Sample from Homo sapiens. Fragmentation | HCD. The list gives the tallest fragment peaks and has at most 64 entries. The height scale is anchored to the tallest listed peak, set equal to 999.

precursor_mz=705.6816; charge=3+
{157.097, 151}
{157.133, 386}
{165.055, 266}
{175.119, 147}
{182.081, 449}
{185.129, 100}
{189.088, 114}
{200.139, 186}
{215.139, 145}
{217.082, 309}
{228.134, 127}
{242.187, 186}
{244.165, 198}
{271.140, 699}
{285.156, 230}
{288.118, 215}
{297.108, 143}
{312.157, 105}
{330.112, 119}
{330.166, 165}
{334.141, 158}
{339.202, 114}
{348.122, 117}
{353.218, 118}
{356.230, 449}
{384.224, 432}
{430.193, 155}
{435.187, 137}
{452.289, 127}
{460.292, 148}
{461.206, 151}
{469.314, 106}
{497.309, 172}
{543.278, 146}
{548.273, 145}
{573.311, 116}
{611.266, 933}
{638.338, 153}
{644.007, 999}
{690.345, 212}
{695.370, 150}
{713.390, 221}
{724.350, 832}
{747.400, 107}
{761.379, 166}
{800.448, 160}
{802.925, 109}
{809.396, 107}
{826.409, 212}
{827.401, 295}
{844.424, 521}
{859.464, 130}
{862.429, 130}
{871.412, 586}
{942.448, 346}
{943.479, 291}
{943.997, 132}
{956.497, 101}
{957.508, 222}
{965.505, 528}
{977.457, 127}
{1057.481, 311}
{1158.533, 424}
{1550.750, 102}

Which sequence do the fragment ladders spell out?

Precursor m/z = 705.6816, charge = 3+, neutral mass = 2114.023 Da.

We read the y series from the C-terminus, starting from water plus a proton (19.018):
y1 182.081: +163.063 = Y
y2 297.108: +115.027 = D
y ion 611.266: +314.158 = possibly K + W
y ion 724.350: +113.084 = L/I
y ion 871.412: +147.062 = F
y ion 942.448: +71.036 = A
y ion 1057.481: +115.033 = D
y ion 1158.533: +101.052 = T
Going from the last y ion to the whole peptide (MH+): 956.50 = a gap, left open

Stepping through the b ions from the N-terminus, beginning from a proton (1.007):
b ion 157.097: +156.090 = possibly R, or G + V
b ion 271.140: +114.043 = N
b ion 384.224: +113.084 = L/I
b ion 497.309: +113.085 = L/I
b ion 713.390: +216.081 = possibly D + T, or E + S
b ion 844.424: +131.034 = M
b ion 957.508: +113.084 = L/I

Sequence with mass gaps: <156.090>NLL<216.081>MLTDAFL<314.158>DY. Mass does not tell L from I, so L stands for either.

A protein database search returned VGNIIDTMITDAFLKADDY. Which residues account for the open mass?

VG weighs 156.090, for the gap of 156.090.
DT weighs 216.075, for the gap of 216.081.
KAD weighs 314.159, for the gap of 314.158.
Peptide mass: 2114.024 Da (calculated).

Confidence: 0.99
Annotation:
* 182.081 = y1
* 297.108 = y2
* 611.266 = y5
* 724.350 = y6
* 871.412 = y7
* 942.448 = y8
* 1057.481 = y9
* 1158.533 = y10
* 157.097 = b2
* 271.140 = b3
* 384.224 = b4
* 497.309 = b5
* 713.390 = b7
* 844.424 = b8
* 957.508 = b9
* 695.370 = b7-H2O
* 826.409 = b8-H2O
* 827.401 = b8-NH3
* 356.230 = a4
* 469.314 = a5
* 189.088 = int(DT-CO)
* 200.139 = int(KA)
* 215.139 = int(IT)
* 217.082 = int(DT)
* 228.134 = int(NI)
* 242.187 = int(LK)
* 285.156 = int(GNI)
* 288.118 = int(TDA)
* 312.157 = int(IDT-H2O)
* 330.112 = int(DTM-H2O)
* 330.166 = int(IDT)
* 334.141 = int(DAF)
* 348.122 = int(DTM)
* 430.193 = int(KADD)
* 435.187 = int(TDAF)
* 460.292 = int(AFLK)
* 461.206 = int(IDTM)